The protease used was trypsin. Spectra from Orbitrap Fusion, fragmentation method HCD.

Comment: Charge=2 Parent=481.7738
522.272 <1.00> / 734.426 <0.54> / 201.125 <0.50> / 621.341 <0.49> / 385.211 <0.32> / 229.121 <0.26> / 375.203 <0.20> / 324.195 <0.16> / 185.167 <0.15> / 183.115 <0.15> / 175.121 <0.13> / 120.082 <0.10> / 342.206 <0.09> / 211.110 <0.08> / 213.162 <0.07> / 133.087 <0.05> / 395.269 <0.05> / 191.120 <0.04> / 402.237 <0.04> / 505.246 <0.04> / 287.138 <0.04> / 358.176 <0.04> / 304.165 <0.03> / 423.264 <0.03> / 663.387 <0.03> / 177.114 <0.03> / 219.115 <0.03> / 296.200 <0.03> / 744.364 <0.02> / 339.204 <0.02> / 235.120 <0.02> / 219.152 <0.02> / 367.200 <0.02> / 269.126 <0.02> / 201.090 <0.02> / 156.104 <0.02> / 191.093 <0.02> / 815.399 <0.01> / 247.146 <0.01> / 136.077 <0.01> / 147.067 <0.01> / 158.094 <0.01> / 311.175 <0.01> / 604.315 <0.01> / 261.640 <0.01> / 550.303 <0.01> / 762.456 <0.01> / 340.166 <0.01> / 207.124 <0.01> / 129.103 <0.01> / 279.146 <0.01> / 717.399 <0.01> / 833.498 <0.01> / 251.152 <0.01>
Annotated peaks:
120.082: imm. F
158.094: y1-NH3
175.121: y1
185.167: internal VL-CO
191.120: internal FA-CO
201.090: internal AE
201.125: a2
211.110: b2-H2O
213.162: internal VL
219.115: internal FA
219.152: internal VF-CO
229.121: b2
247.146: internal VF
261.640: y4++
287.138: y2-NH3
304.165: y2
311.175: y5++
324.195: b3-H2O
342.206: b3
358.176: y3-NH3
375.203: y3
423.264: b4-H2O
505.246: y4-NH3
522.272: y4
604.315: y5-NH3
621.341: y5
717.399: y6-NH3
734.426: y6
833.498: y7
Putative peptide: EVLVFAER
Match probability: 0.99
PTMs: none
Formula: C44H71N11O13
Mass error: +10.1 ppm
Explained intensity: 81%
Source protein: Armadillo repeat-containing protein 12 (ARMC12, Q5T9G4)
Location: 250-257
Measured neutral mass: 961.533 Da
Order not fixed by the main ion series: none